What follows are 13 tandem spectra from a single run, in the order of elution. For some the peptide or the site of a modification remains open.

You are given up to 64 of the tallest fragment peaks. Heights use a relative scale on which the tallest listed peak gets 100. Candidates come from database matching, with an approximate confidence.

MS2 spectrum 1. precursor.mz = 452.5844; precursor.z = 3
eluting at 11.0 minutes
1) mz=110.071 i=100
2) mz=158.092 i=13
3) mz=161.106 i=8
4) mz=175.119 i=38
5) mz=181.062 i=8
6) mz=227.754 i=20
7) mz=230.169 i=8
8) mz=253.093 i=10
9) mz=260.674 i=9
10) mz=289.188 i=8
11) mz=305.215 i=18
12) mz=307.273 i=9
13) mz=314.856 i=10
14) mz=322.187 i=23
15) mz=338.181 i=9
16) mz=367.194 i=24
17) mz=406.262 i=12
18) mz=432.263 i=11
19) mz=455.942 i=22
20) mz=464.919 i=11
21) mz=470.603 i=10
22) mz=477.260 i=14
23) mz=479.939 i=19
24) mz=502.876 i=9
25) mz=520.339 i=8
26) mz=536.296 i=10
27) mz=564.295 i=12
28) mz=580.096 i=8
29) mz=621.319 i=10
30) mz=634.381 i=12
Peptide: none found

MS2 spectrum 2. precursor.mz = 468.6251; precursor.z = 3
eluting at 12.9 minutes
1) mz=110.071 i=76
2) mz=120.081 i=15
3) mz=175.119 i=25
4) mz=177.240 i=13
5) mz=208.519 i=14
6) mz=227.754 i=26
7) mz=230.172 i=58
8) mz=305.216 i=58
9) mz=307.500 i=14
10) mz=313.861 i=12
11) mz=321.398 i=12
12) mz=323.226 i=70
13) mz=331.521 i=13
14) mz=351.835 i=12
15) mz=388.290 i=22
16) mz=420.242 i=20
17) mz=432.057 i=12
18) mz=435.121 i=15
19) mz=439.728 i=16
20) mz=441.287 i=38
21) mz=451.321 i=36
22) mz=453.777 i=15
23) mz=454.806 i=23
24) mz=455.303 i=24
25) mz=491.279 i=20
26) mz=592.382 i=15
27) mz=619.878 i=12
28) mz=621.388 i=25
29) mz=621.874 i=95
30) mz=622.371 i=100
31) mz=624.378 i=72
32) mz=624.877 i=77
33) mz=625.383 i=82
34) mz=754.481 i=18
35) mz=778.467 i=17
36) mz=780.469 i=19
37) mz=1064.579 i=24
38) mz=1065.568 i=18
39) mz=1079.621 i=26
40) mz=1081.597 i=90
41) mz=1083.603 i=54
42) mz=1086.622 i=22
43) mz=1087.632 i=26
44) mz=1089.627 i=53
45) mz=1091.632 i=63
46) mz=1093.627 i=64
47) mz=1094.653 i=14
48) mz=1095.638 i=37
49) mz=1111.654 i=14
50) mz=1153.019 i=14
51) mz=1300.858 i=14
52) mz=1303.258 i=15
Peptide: not identified

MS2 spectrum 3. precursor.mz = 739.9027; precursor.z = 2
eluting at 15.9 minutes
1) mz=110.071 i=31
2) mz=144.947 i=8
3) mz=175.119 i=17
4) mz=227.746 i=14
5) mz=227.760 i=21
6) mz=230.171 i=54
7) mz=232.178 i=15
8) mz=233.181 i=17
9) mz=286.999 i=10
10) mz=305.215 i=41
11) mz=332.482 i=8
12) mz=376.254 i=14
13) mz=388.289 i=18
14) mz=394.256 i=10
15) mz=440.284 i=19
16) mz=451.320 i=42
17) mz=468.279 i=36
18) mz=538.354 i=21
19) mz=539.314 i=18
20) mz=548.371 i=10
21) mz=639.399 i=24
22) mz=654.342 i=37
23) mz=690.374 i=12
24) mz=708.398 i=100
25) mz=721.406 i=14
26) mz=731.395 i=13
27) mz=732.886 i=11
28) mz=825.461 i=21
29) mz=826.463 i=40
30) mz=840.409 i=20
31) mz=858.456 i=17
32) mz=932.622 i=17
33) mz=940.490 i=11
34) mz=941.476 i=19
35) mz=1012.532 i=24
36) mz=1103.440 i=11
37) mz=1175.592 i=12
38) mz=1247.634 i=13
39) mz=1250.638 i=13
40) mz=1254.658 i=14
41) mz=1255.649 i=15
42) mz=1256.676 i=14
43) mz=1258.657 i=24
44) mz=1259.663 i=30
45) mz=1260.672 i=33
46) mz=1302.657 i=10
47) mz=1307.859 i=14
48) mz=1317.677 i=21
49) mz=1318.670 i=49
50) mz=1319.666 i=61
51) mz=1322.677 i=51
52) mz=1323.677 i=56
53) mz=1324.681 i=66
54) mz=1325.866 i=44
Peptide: unassigned

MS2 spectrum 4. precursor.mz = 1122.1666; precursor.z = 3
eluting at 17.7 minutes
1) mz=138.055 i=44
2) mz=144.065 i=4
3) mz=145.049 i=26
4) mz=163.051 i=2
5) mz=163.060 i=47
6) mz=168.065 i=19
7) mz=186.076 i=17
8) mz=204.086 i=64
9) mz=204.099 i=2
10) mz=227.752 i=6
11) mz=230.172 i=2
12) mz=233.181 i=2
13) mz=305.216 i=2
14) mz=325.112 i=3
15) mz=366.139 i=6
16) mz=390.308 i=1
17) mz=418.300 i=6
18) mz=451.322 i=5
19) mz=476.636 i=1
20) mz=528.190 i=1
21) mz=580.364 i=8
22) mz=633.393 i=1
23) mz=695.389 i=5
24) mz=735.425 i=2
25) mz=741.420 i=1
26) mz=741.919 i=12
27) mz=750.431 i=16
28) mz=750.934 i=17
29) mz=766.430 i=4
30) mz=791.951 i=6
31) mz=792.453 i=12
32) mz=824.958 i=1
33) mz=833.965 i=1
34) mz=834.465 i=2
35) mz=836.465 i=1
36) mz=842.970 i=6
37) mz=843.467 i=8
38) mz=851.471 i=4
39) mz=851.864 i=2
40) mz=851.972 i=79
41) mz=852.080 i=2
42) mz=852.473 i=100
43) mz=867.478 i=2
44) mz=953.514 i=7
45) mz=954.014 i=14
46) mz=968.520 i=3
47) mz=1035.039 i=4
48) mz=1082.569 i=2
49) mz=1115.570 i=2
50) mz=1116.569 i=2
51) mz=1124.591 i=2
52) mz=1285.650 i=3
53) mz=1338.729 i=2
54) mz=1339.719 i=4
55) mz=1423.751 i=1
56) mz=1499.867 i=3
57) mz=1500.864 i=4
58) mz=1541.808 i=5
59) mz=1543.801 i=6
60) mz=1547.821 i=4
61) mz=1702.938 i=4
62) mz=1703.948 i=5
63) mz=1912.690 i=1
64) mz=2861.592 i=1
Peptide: unidentified

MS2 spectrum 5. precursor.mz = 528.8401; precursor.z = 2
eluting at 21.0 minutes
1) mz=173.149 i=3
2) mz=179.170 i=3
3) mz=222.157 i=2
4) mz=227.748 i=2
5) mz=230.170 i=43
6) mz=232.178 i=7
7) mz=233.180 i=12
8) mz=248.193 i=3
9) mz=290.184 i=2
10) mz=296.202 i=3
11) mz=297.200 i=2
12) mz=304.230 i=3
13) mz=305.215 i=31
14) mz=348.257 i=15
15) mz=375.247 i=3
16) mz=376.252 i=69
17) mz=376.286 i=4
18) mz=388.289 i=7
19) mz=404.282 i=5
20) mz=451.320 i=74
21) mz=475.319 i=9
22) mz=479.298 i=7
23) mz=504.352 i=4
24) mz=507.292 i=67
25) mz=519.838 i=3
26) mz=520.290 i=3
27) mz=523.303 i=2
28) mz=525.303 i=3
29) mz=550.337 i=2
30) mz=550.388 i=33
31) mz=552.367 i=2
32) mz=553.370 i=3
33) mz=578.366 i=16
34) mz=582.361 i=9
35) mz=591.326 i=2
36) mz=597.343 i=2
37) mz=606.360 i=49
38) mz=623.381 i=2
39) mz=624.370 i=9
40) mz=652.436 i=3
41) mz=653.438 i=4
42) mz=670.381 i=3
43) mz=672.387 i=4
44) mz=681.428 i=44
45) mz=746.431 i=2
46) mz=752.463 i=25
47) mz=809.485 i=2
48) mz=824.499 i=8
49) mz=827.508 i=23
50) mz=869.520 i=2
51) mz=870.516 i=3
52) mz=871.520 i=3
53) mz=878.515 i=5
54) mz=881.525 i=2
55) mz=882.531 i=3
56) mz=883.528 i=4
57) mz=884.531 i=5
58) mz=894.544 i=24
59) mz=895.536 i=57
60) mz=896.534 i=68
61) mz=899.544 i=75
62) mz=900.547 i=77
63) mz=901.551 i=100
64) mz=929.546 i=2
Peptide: unidentified

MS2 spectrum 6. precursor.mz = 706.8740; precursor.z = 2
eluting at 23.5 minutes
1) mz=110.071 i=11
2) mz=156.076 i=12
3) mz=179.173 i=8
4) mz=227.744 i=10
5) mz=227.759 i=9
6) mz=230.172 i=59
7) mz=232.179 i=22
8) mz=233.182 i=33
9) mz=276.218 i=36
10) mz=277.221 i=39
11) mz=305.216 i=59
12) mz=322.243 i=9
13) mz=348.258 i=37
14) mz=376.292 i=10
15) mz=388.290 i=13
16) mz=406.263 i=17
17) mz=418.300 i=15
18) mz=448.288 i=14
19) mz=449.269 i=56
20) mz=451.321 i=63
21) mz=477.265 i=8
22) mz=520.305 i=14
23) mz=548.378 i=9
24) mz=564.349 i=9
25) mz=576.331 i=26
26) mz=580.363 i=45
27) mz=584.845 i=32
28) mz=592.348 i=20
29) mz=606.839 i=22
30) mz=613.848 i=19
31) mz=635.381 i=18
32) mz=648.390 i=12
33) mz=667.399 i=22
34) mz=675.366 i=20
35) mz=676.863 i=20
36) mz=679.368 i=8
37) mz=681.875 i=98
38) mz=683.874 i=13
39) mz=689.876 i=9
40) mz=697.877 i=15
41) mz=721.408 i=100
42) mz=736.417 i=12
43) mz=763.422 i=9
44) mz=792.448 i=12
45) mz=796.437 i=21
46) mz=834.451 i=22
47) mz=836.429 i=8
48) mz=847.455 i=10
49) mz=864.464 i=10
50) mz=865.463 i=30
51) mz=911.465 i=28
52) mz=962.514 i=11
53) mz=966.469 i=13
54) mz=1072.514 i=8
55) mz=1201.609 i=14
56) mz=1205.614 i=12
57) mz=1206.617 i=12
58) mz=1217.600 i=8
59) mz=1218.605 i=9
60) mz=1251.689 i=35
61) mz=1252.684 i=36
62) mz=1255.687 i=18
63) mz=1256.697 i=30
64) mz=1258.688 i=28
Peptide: unknown

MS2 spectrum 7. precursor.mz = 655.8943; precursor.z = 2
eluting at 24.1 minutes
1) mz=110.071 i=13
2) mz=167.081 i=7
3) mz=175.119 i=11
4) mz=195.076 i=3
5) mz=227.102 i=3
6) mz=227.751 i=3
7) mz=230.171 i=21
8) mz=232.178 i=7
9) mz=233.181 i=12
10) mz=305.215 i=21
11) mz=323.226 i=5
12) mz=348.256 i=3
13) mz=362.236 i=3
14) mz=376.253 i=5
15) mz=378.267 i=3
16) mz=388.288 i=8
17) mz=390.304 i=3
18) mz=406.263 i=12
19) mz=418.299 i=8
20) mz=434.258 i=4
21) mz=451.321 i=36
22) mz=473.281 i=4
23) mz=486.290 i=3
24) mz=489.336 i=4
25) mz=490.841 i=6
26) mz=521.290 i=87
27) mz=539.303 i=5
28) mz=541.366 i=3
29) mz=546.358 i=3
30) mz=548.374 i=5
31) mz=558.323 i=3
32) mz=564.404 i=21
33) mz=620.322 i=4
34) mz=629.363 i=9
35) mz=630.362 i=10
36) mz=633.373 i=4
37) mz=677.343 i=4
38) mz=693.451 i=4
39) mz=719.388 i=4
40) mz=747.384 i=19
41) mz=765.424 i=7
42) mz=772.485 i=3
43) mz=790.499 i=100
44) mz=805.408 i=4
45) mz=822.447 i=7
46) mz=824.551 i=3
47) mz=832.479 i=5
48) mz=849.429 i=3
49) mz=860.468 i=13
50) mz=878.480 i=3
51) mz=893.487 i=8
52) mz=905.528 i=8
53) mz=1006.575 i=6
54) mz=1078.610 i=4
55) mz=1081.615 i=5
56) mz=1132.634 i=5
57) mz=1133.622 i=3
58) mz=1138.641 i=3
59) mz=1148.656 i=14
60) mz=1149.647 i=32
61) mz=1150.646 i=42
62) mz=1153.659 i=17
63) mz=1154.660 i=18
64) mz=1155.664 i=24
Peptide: [+304.2071]-LAGPGC[+57.0215]K[+304.2071]
Reliability: 50%
Annotated peaks:
451.321: y1
305.215: tag ion
860.468: b6
893.487: y6
418.299: b1
765.424: y4
822.447: y5
489.336: b2
390.304: a1
546.358: b3

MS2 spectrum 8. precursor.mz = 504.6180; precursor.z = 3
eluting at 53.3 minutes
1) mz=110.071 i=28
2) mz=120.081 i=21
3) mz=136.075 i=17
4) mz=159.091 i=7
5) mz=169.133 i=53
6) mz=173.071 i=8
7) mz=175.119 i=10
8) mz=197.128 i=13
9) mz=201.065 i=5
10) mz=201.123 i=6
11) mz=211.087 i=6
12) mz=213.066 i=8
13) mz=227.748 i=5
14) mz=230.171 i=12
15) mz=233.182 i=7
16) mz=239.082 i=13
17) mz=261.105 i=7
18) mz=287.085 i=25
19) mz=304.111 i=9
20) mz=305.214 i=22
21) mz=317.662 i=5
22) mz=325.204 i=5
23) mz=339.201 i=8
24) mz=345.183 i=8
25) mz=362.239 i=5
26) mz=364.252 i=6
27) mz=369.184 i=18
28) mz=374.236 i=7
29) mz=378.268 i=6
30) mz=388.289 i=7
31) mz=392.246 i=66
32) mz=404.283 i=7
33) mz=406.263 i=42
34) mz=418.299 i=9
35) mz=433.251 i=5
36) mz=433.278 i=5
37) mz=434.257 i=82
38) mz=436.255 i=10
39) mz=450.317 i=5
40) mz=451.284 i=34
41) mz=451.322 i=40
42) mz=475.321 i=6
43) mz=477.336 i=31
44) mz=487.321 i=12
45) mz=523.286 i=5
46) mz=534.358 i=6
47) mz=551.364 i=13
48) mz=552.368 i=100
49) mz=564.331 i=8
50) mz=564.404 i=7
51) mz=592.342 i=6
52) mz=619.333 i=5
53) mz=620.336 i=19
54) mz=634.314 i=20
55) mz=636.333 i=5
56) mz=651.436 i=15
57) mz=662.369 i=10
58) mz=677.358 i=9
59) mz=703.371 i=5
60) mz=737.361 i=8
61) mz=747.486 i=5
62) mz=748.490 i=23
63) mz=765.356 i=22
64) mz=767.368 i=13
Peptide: unidentified

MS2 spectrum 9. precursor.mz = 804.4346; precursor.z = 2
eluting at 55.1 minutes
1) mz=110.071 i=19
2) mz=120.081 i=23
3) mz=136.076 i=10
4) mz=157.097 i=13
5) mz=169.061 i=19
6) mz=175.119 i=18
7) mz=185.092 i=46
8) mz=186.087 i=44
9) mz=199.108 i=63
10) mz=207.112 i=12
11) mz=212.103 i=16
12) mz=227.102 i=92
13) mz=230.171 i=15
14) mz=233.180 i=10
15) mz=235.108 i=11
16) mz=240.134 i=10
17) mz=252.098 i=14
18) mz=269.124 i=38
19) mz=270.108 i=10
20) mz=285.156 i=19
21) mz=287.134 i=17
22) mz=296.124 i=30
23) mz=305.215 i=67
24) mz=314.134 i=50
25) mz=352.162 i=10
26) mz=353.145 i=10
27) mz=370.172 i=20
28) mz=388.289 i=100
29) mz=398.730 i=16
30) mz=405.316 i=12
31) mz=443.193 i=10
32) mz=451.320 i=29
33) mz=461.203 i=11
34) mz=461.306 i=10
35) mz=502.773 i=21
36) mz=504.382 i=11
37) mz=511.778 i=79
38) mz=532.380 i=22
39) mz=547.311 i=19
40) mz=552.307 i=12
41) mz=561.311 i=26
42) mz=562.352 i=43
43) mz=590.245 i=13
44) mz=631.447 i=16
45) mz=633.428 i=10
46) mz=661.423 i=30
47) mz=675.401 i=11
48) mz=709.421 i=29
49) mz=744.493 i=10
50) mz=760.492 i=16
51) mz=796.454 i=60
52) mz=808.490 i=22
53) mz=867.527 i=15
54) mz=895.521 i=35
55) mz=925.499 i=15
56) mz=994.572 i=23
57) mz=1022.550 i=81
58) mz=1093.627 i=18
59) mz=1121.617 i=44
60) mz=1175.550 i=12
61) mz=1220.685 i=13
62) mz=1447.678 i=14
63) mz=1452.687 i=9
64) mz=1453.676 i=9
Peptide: unidentified

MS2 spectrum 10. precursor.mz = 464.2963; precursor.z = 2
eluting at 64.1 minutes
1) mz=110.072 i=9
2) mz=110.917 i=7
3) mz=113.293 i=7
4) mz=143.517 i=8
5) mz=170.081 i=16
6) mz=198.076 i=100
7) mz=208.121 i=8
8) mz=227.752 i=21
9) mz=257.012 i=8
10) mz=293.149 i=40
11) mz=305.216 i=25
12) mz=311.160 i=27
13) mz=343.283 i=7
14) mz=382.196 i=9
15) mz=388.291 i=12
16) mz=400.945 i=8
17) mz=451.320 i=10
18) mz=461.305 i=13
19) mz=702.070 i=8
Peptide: no confident match

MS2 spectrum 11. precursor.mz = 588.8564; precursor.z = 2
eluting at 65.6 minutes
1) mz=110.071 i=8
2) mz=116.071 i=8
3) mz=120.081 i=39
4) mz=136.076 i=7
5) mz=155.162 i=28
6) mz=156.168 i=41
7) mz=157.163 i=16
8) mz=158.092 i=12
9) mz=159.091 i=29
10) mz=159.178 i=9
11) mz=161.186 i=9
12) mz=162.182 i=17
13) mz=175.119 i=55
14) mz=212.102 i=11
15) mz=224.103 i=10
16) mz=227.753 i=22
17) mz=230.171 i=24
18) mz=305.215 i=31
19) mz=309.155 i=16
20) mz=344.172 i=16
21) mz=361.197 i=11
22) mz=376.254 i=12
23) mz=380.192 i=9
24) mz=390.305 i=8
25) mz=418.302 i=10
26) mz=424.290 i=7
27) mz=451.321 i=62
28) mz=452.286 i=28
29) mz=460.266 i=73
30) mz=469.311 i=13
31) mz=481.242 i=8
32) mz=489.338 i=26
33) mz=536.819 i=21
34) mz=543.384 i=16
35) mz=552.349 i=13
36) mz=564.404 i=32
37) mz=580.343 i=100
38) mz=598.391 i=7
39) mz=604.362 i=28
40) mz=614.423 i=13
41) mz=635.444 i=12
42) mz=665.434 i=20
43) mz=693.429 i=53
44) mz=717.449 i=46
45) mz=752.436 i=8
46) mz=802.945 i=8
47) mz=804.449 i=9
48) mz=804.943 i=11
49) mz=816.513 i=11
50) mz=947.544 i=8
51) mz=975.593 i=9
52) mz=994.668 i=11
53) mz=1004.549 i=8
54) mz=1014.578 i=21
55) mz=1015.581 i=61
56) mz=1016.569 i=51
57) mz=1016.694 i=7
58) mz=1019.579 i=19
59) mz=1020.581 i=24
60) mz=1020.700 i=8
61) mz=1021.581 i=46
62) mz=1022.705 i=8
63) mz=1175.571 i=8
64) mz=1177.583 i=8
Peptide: unidentified

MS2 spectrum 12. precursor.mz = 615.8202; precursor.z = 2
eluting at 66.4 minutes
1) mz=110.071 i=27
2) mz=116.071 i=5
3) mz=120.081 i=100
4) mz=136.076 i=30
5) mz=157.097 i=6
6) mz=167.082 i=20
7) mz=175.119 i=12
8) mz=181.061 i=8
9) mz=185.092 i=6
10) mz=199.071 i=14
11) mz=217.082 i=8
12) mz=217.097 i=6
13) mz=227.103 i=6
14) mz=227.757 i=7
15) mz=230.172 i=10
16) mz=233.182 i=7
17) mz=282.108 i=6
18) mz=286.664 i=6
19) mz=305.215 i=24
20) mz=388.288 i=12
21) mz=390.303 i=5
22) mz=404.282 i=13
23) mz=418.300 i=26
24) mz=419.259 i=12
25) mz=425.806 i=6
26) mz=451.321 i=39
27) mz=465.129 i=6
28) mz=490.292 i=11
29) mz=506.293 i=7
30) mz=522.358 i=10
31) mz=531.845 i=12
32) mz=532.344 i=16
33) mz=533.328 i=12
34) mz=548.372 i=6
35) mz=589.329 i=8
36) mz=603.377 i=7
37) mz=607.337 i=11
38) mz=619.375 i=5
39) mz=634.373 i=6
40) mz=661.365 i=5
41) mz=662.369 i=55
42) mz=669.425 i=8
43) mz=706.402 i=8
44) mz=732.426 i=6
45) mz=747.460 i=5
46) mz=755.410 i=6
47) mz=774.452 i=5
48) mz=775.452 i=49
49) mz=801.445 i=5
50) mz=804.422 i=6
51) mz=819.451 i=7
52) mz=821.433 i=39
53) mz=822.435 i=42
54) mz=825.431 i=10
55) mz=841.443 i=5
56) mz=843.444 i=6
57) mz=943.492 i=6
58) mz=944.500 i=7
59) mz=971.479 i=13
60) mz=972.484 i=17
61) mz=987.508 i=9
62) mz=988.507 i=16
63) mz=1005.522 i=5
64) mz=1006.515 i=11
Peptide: not identified

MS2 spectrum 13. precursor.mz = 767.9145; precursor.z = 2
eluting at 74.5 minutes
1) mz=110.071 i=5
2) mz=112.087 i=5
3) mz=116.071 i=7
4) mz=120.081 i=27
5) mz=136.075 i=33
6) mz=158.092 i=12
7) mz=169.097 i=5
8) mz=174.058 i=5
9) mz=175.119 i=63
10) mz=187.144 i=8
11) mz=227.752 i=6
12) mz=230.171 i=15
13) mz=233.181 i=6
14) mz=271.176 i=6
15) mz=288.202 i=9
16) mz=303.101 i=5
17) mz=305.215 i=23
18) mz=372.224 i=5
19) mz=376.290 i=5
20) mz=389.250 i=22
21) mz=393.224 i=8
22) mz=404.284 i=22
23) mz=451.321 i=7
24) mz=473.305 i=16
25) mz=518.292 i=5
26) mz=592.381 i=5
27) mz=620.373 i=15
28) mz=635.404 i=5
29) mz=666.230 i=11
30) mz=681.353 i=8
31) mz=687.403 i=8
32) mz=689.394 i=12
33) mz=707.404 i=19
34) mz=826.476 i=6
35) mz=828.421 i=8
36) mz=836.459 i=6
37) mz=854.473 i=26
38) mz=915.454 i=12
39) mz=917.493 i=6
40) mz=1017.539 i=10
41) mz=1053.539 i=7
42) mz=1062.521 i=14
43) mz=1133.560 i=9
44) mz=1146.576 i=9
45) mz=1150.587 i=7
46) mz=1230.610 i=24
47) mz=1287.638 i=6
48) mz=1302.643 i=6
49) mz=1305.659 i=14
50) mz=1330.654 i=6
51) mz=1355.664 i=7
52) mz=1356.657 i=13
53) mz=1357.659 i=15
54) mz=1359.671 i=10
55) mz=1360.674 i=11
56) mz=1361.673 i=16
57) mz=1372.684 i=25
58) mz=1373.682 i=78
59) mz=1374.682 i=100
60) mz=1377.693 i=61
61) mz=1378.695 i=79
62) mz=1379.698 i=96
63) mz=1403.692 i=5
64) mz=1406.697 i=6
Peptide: not identified

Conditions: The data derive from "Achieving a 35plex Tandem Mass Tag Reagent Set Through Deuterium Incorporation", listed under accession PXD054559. The specimen is from Homo sapiens. Cell lysis in 8 M urea/EPPS, reduction (TCEP), alkylation (iodoacetamide), chloroform-methanol precipitation, Lys-C/trypsin digestion, TMTpro/TMTproD labelling with bridge channel, pooling, Sep-Pak desalting; Orbitrap Exploris 480 / Eclipse LC-MS/MS. Sample conditions: material: cells. Digestion was done with trypsin. Fragmentation technique: HCD.